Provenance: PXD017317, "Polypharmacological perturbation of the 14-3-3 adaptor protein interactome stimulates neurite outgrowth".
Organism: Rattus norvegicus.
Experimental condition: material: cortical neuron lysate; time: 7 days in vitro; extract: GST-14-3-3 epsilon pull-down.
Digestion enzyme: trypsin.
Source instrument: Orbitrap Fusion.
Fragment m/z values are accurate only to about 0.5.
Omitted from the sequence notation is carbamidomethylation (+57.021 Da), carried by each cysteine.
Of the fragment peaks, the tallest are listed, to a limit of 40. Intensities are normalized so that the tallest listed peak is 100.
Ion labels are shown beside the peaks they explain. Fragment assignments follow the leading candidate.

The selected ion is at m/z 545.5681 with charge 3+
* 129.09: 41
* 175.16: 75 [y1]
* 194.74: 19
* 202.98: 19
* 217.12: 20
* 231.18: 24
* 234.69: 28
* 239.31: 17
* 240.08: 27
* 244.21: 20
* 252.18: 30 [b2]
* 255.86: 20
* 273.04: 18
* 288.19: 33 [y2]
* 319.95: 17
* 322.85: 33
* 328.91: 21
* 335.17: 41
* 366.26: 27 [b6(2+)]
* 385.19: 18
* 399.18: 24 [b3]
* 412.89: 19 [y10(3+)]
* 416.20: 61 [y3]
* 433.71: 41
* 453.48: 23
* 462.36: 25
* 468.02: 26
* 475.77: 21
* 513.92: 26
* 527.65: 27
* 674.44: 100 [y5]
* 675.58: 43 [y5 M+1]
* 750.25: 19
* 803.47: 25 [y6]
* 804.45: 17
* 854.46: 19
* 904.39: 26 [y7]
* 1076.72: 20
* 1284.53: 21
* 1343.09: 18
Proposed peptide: HNM(ox)CGDTEEEKIR, firm, 99%
Mods: oxidation on M3 | Protein match: Glutathione S-transferase Mu 5 (Gstm5, Q9Z1B2) | Protein positions: 88-100 | Species: Rattus norvegicus | Order not fixed by the main ion series: H1-N2, C4-D6